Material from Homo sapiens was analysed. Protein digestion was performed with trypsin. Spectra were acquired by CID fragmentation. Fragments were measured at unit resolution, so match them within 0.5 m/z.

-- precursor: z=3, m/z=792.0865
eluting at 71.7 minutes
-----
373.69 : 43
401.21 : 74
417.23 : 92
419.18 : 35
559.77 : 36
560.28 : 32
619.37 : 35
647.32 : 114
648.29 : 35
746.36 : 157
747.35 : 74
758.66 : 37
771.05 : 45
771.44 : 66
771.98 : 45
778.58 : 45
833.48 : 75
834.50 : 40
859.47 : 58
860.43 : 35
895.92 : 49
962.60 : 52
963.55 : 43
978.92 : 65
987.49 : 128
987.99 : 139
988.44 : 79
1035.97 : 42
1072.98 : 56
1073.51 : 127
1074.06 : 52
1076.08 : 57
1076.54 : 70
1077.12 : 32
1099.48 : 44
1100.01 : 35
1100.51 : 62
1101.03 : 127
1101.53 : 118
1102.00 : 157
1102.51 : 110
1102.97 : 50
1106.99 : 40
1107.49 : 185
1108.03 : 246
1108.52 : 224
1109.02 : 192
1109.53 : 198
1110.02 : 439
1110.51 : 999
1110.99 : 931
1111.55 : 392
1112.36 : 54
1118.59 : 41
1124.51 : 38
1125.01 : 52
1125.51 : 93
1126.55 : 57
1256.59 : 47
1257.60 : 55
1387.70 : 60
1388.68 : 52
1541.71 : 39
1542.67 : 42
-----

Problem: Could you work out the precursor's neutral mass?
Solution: (m/z − 1.00728) × 3 = 2373.238 Da.

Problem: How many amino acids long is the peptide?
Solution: It has 15 residues.

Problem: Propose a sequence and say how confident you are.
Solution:
#1 [TMTpro]-NGGNVLQMMYEK[TMTpro]PER | 0.99

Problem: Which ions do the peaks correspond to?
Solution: y3 (401.21) | y4 2+ (417.23) | b1 (419.18) | b8 2+ (559.77) | a4 (619.37) | b4 (647.32) | b4 13C (648.29) | b5 (746.36) | b5 13C (747.35) | b11 2+ (771.44) | y4 (833.48) | y4 13C (834.50) | b6 (859.47) | b6 13C (860.43) | y5 (962.60) | b12 2+ (987.99) | b13 2+ (1035.97) | b14 2+ (1101.03) | b8-NH3 (1101.53) | y6-H2O (1107.49) | y6-NH3 (1108.52) | b8 (1118.59) | y6 (1125.51) | y6 13C (1126.55) | y7 (1256.59) | y8 (1387.70) | y8 13C (1388.68) | b11 (1541.71) | b11 13C (1542.67)

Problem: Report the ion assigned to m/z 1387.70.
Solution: At m/z 1387.70 the ion is y8, which denotes the last 8 residues (MMYEKPER), charge 1+.

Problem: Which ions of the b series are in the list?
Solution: b1, b4, b5, b6, b8, b11, b12, b13 and b14.

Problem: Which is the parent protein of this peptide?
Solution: Deoxycytidine kinase (DCK, P27707), residues 77 to 91.